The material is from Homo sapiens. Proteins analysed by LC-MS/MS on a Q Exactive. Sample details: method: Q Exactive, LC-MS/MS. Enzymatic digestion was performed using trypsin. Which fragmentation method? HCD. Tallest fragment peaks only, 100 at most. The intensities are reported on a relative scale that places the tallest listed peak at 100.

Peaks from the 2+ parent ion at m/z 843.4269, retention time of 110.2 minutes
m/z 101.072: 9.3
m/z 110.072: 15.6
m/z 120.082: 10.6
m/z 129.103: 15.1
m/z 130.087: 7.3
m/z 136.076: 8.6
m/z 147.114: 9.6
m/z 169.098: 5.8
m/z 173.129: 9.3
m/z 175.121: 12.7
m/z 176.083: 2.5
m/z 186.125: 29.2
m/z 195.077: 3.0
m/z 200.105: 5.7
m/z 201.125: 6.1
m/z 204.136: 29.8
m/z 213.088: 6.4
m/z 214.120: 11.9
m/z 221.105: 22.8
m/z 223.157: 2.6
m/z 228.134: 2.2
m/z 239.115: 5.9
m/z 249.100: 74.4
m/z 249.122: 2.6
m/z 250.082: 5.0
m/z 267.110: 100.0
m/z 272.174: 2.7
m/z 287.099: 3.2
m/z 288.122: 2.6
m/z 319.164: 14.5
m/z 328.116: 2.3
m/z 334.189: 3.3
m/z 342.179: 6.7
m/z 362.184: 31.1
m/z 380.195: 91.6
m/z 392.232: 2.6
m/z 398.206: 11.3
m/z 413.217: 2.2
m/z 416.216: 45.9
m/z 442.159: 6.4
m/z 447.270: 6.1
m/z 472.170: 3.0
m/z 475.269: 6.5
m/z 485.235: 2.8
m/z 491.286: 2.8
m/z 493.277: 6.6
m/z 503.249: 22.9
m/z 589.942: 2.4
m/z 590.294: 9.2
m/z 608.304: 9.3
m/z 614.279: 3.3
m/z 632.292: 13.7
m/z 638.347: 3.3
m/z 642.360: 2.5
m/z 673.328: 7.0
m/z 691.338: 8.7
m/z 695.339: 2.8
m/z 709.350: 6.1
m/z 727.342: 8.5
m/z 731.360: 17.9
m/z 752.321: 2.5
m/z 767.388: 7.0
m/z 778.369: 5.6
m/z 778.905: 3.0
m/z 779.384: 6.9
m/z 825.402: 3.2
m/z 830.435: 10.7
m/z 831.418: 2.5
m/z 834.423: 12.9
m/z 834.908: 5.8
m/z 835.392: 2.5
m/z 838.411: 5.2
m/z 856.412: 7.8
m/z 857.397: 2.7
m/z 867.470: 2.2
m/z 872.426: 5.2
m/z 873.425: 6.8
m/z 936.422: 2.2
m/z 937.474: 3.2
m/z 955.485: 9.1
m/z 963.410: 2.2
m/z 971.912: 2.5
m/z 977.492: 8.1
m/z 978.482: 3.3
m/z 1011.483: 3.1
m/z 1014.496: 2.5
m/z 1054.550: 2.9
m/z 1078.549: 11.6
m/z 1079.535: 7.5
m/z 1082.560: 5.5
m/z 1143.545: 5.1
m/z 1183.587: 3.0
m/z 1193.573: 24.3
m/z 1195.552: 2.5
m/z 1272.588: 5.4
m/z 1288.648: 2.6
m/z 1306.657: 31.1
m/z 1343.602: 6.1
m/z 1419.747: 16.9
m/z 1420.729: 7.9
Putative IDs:
1. EHIIDTFVVESPN[Deamidated]GK (99%)
PTMs: deamidation on N13
Chemical formula: C75H116N18O26
Precursor error: +5.0 ppm
Explained intensity: 73%
Bonds covered: 14 of 14
Matched peaks:
b2	267.110
b3	380.195
b2-H2O	249.100
y4	416.216
b3-H2O	362.184
y12	1306.657
y2	204.136
y2-H2O	186.125
y11	1193.573
y5	503.249
y7	731.360
y13	1419.747
imm. H	110.072
y1-H2O	129.103
y3	319.164
y6	632.292
precursor-H2O(2+)	834.423
y10	1078.549
y4-H2O	398.206
y8	830.435
imm. F	120.082
y1	147.114
b5	608.304
b5-H2O	590.294
b8	955.485
b6-H2O	691.338
y9	977.492
b7	856.412
y1-NH3	130.087
b4	493.277
b4-H2O	475.269
PN[Deamidated] internal	213.088
b6	709.350
a2	239.115
precursor-NH3(2+)	834.908
b7-H2O	838.411
y6-H2O	614.279
b8-H2O	937.474
b10	1183.587
y14(2+)	778.905
b9	1054.550
y5-H2O	485.235
y12-H2O	1288.648